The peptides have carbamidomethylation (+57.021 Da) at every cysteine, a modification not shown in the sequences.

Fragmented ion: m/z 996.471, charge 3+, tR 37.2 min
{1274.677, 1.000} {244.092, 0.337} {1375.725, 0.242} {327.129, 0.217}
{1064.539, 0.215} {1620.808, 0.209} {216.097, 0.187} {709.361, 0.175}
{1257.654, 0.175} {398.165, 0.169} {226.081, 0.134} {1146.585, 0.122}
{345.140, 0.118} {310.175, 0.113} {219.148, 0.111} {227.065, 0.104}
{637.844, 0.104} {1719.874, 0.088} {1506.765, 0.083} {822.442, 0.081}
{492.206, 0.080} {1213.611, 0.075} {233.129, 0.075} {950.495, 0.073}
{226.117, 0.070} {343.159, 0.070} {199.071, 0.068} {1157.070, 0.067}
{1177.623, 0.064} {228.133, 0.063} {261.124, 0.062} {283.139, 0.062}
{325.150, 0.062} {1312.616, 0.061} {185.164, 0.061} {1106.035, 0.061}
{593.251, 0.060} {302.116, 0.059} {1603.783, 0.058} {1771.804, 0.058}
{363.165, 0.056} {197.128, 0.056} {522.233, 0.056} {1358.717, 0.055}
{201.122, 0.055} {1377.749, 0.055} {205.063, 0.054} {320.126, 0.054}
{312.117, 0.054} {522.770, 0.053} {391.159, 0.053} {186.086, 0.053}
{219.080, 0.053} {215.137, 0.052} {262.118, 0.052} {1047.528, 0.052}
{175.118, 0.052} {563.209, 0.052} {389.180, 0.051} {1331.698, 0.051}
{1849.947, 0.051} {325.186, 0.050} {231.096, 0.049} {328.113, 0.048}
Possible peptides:
1. NETAM(ox)LTTFNEVNMTPINQIRNEYK (99%)
Mods: oxidation on M5
Monoisotopic mass: 2986.4165 Da
Explained intensity: 77%
Cleavages seen: 15 of 24
Source protein: Dihydrolipoyllysine-residue succinyltransferase component of 2-oxoglutarate dehydrogenase complex (Fjoh_1255, A5FKI1)
Protein positions: 198-222
Protein's organism: Flavobacterium johnsoniae
Neutral mass: 2986.391 Da
Identified fragments:
internal LT-H2O 197.128
internal LT 215.137
a2 216.097
internal AM(ox) 219.080
b2-H2O 226.081
b2-NH3 227.065
internal IN 228.133
internal ET 231.096
internal M(ox)L-CO 233.129
b2 244.092
internal M(ox)L 261.124
internal FN 262.118
internal TAM(ox)-H2O 302.116
y2 310.175
internal TAM(ox) 320.126
internal NEV-H2O 325.150
internal PIN 325.186
b3-H2O 327.129
b3-NH3 328.113
internal NEV 343.159
b3 345.140
internal TFN 363.165
internal FNE 391.159
b4-H2O 398.165
internal TFNE 492.206
b5 563.209
y10^2+ 637.844
y5 709.361
y6 822.442
y7 950.495
y8 1064.539
y18^2+ 1106.035
y9 1177.623
y10-NH3 1257.654
y10 1274.677
y11 1375.725
y12 1506.765
y13-NH3 1603.783
y13 1620.808
y14 1719.874

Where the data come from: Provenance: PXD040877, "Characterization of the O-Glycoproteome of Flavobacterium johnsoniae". Material from Flavobacterium johnsoniae UW101 was analysed. The sample: strain: UW101; material: soluble fraction; extract: SDS-PAGE gel bands, trypsin digest. Enzyme: trypsin. MS used: Orbitrap Fusion Lumos.